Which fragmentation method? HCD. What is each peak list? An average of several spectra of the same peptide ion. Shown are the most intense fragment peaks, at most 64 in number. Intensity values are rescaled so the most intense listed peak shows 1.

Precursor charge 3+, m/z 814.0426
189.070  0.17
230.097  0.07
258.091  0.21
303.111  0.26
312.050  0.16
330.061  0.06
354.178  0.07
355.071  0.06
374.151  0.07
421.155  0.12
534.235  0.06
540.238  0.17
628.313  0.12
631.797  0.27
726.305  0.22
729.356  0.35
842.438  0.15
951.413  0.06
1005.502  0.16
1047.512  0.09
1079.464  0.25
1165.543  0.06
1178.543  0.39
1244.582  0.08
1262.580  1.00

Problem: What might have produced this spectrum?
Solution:
- MGNASQHPQQVPC(+57.02)YITHTNEK [firm]

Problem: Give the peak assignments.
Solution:
mz,ion
628.313,y5
729.356,y6
842.438,y7
1005.502,y8
1165.543,y9
1262.580,y10
631.797,y10(2+)
189.070,b2
303.111,b3
374.151,b4
726.305,b7
951.413,b9
1079.464,b10
540.238,b10(2+)
1178.543,b11
1244.582,y10-H2O
230.097,internal PC(+57.02)-CO
258.091,internal PC(+57.02)
354.178,internal PQQ
421.155,internal PC(+57.02)Y
534.235,internal PC(+57.02)YI